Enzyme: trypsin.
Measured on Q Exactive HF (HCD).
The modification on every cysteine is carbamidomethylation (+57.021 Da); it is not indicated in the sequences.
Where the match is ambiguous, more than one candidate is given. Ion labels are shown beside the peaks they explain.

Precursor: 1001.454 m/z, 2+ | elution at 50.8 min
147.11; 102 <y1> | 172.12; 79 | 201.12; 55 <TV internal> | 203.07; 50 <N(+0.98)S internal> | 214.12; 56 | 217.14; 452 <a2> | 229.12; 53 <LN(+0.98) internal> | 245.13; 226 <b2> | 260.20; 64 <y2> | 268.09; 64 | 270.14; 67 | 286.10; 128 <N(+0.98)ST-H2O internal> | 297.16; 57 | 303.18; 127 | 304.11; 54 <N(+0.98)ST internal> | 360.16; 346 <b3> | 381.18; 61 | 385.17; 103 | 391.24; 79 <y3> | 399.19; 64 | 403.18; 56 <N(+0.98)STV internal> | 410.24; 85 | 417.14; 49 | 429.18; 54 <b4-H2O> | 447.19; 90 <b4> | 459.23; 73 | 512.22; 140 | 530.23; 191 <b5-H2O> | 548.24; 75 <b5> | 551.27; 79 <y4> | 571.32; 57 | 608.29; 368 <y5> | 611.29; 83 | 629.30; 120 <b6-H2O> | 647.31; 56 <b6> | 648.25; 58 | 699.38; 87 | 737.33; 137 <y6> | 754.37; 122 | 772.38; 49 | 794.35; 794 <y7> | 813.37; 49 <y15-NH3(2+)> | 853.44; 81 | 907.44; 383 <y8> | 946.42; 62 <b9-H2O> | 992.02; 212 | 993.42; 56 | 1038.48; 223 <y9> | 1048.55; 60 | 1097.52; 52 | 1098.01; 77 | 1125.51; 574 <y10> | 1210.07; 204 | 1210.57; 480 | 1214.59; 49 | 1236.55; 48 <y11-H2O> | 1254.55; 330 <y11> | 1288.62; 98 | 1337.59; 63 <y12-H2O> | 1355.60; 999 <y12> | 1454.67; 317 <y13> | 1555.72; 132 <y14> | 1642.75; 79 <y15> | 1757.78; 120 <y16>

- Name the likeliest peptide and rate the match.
  MLN(+0.98)STVTESMIGEGCMIK - firm

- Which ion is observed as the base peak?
  The signal at m/z 1355.60 corresponds to y12, namely the last 12 residues (TESMIGEGCMIK), charge 1+.

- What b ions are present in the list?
  b2, b3, b4, b5 and b6.